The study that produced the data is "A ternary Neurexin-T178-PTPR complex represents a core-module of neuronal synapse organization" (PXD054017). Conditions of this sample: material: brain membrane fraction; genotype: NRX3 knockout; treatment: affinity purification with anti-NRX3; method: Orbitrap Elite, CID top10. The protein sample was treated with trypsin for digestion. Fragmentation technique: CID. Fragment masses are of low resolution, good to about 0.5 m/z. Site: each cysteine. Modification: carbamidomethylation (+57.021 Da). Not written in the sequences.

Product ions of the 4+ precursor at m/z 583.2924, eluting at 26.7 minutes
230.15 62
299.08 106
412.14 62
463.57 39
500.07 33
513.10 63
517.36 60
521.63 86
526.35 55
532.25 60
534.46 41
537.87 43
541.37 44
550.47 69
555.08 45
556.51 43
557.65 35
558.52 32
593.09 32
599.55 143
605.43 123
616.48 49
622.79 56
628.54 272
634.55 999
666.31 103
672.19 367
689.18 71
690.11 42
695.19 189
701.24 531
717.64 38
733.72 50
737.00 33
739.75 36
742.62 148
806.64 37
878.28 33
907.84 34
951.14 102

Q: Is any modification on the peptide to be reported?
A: No.

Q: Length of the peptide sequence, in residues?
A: Residues: 21.

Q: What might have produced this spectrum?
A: NDSLSSDQSESVRPPPPRPHK
Estimated confidence: 0.99

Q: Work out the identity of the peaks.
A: 230.15 (b2) | 299.08 (b3-H2O) | 463.57 (y8^2) | 517.36 (b5) | 599.55 (y16-H2O^3) | 605.43 (y16^3) | 628.54 (y17-H2O^3) | 634.55 (y5 or y11^2) | 666.31 (y18-H2O^3) | 672.19 (y18^3) | 701.24 (y19^3) | 742.62 (y13^2) | 806.64 (y14^2) | 951.14 (y17^2)

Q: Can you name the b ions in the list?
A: b2 and b5.

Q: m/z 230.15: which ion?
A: Assignment for m/z 230.15: b2, i.e. the first 2 residues (ND), charge 1+.

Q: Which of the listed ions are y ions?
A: y8, y13, y14, y16, y17, y18 and y19.

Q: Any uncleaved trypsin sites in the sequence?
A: Zero.